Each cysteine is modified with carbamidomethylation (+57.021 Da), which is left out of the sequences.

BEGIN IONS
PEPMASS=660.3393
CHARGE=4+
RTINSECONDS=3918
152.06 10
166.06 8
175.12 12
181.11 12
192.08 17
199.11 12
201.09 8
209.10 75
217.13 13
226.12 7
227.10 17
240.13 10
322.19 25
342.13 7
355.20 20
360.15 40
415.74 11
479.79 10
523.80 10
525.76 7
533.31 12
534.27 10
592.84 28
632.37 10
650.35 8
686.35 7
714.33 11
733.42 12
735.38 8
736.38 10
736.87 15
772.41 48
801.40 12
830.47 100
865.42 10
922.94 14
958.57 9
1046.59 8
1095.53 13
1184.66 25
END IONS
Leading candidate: AHITCNKNGVPFDPEKPTVTSGIR
Assignment confidence: 99%
Formula: C114H184N34O36S
Share of listed intensity explained: 74%
Cleavages seen: 12 of 23
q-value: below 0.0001
Source protein: Serine hydroxymethyltransferase (glyA1, Q5LPA8)
Residues: 346-369
Organism: Ruegeria pomeroyi
Measured neutral mass: 2637.328 Da
Order not shown by the fragments: A1-H2, T4-V10, P11-F12, P14-E15, S21-I23
Explained peaks:
y(8) 830.47
b(2) 209.10
y(14)²⁺ 772.41
internal PFD 360.15
y(11)²⁺ 592.84
y(11) 1184.66
b(3) 322.19
internal PEK 355.20
internal PE 227.10
b(10) 1095.53
y(7) 733.42
internal PT 199.11
y(1) 175.12
y(5) 533.31
a(2) 181.11
y(8)²⁺ 415.74
y(9)²⁺ 479.79
y(6) 632.37
b(20)³⁺ 736.38
y(9) 958.57
y(12)²⁺ 650.35
internal DPE 342.13

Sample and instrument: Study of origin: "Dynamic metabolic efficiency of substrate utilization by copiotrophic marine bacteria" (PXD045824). Species listed for the study: Alteromonas macleodii and Ruegeria pomeroyi DSS-3. Sample details: strain: DSS-3; material: cells; medium: glucose + acetate. Digestion protease: trypsin. The peptides were measured on Orbitrap Fusion.